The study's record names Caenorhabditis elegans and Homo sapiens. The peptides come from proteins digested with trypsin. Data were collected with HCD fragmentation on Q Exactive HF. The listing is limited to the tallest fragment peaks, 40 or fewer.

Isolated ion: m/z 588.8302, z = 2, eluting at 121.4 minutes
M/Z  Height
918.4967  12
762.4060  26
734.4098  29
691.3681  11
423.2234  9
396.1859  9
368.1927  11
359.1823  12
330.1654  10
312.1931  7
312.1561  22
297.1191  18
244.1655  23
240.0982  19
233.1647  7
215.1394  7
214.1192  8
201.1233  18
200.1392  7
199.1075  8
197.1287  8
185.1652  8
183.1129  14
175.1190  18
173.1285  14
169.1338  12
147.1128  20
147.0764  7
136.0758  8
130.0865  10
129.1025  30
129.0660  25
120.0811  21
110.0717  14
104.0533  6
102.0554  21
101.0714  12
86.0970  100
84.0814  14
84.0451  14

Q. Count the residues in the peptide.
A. It contains 10 residues.

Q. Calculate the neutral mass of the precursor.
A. The m/z less the proton mass (1.00728), all multiplied by 2, is 1175.646 Da.

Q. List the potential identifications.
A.
1. ISEIPTLFEK	0.99

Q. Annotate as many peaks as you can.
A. 147.1128 -> y1, 423.2234 -> y3, 734.4098 -> y6, 201.1233 -> b2, 330.1654 -> b3, 129.1025 -> y1-18, 130.0865 -> y1-17, 183.1129 -> b2-18, 312.1561 -> b3-18, 173.1285 -> a2, 197.1287 -> internal-TL-18, 199.1075 -> internal-PT, 215.1394 -> internal-TL, 312.1931 -> internal-IPT, 84.0451 -> Imm-E-18, 84.0814 -> Imm-K-17, 86.0970 -> Imm-L/I, 102.0554 -> Imm-E, 120.0811 -> Imm-F